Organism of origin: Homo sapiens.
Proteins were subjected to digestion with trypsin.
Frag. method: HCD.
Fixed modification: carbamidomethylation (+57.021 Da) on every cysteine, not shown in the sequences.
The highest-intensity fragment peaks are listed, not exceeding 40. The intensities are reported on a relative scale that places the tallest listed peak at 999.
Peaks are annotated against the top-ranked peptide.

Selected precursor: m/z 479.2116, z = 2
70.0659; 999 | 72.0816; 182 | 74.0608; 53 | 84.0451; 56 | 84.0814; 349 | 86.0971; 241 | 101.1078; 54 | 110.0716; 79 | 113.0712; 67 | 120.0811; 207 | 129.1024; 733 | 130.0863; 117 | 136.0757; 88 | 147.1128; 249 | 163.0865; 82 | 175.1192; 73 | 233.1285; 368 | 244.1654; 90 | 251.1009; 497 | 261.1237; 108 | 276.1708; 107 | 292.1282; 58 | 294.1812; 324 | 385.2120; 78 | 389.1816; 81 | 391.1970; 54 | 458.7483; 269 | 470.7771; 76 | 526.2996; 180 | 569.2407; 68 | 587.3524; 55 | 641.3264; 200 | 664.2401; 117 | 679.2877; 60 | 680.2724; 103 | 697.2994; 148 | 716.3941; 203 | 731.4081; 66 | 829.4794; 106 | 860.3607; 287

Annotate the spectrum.
147.1128 [y1+], 294.1812 [y2+], 569.2407 [y4+], 697.2994 [y5+], 860.3607 [y6+], 261.1237 [b2+], 389.1816 [b3+], 664.2401 [b5+], 129.1024 [y1-H2O+], 130.0863 [y1-NH3+], 276.1708 [y2-H2O+], 391.1970 [y3-H2O+], 679.2877 [y5-H2O+], 680.2724 [y5-NH3+], 233.1285 [a2+], 292.1282 [int(YQ)], 70.0659 [imm P], 84.0451 [imm Q-NH3], 84.0814 [imm K-NH3], 101.1078 [imm K], 120.0811 [imm F], 136.0757 [imm Y]

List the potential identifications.
PYQCDFK
Confidence in the match: confident, 99%
Runners-up: none found